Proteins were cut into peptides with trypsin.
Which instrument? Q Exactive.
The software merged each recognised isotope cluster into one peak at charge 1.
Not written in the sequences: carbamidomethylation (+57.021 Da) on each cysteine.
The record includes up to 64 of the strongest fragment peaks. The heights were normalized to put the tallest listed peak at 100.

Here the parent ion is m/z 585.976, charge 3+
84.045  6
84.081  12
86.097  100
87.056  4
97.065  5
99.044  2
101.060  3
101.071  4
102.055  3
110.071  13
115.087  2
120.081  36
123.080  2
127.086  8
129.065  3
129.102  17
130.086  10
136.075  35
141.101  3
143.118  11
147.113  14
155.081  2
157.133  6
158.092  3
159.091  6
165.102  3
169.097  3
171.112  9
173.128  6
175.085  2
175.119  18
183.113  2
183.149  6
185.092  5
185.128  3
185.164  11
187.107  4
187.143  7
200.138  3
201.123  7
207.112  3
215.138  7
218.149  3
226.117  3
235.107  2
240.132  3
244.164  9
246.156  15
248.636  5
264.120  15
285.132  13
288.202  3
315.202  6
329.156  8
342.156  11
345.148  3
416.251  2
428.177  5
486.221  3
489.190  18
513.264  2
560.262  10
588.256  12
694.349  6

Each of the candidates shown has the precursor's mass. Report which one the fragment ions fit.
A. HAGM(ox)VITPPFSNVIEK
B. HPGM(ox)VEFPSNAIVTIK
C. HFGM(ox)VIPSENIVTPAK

Answer C: HFGM(ox)VIPSENIVTPAK. The b and y ion matches total 1 for A, 1 for B and 8 for C.

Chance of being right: 99%
Labelled peaks:
E-H2O immonium: 84.045
K-NH3 immonium: 84.081
L/I immonium: 86.097
N immonium: 87.056
E immonium: 102.055
H immonium: 110.071
F immonium: 120.081
y1-H2O: 129.102
y1-NH3: 130.086
internal PA-CO: 141.101
y1: 147.113
internal PA: 169.097
internal PS: 185.092
y2-H2O: 200.138
y2-NH3: 201.123
y2: 218.149
b2: 285.132
y3: 315.202
b3: 342.156
y4: 416.251
internal PSEN: 428.177
b4: 489.190
a5: 560.262
b5: 588.256